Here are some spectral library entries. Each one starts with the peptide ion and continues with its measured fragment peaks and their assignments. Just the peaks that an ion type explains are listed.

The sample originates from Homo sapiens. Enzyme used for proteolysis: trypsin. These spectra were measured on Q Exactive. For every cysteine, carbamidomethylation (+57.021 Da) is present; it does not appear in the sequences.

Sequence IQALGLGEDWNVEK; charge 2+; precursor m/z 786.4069
101.071 126 Q immonium
147.113 103 y1
225.123 214 b2-NH3
242.150 999 b2
258.144 88 y2-H2O
276.156 72 y2
296.159 110 b3-NH3
313.188 778 b3
489.266 115 y4
675.347 163 y5
790.362 78 y6
976.433 333 y8
1146.542 398 y10
1259.622 124 y11
1330.666 233 y12
Confidence: 99%

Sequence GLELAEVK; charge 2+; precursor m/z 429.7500
102.055 105 E immonium
130.086 135 y1-NH3
143.118 999 a2
147.113 158 y1
171.113 253 b2
215.139 79 int. LE-CO
225.122 30 int. LE-H2O
228.170 38 y2-H2O
243.133 70 int. LE
246.180 244 y2
296.160 47 int. ELA-H2O
300.155 52 b3
314.171 97 int. ELA
357.213 73 y3-H2O
375.223 46 y3
443.212 54 int. ELAE
446.261 134 y4
559.340 128 y5
670.375 53 y6-H2O
688.386 178 y6
Confidence: 99%

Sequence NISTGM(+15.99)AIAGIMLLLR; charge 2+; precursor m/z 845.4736
175.119 365 y1
200.139 999 a2
228.130 513 b2
288.202 149 y2
297.154 182 b3-H2O
315.165 108 b3
401.287 70 y3
645.408 109 y5
815.521 394 y7
886.553 746 y8
999.638 288 y9
1070.669 264 y10
Confidence: 99%

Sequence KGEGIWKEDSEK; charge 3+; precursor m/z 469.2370
102.055 131 E immonium
129.101 999 y1-H2O
130.085 388 y1-NH3
159.090 718 W immonium
244.093 128 int. GEG
258.145 81 y2-H2O
355.161 141 b4-NH3
363.188 146 y3
457.277 66 a5
463.560 111 precursor-NH3^3
478.210 91 y4
485.273 108 b5
537.274 84 y9-H2O^2
589.248 87 y5-H2O
607.258 240 y5
639.300 136 y11^2
735.355 168 y6
921.434 132 y7
Confidence: 99%